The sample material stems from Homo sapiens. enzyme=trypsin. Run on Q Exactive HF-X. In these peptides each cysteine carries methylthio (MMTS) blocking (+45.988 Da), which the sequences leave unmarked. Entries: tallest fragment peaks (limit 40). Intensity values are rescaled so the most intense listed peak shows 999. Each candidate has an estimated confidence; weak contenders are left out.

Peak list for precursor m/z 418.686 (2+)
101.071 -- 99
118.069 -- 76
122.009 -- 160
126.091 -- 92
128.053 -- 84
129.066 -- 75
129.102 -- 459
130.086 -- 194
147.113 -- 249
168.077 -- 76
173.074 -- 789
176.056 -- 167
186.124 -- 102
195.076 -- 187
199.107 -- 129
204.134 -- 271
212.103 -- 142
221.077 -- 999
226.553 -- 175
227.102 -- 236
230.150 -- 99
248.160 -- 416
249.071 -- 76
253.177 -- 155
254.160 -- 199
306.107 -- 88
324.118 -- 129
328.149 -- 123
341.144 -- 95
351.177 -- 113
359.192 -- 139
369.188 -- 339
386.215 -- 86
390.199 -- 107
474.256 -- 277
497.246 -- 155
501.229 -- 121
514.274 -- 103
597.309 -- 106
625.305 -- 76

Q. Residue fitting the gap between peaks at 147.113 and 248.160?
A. Gap 101.047: threonine (T), residue mass 101.048.

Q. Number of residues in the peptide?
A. The peptide is 7 residues long.

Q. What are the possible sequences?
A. CVNPETK
Confidence: 95%

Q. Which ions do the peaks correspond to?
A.
  147.113 y1 +K
  248.160 y2 +T
  474.256 y4 +PE
  249.071 b2 +CV
  129.102 y1-H2O
  130.086 y1-NH3
  230.150 y2-H2O
  359.192 y3-H2O
  122.009 a1
  221.077 a2
  328.149 int PET
  341.144 int NPE

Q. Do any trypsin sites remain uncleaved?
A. It has none.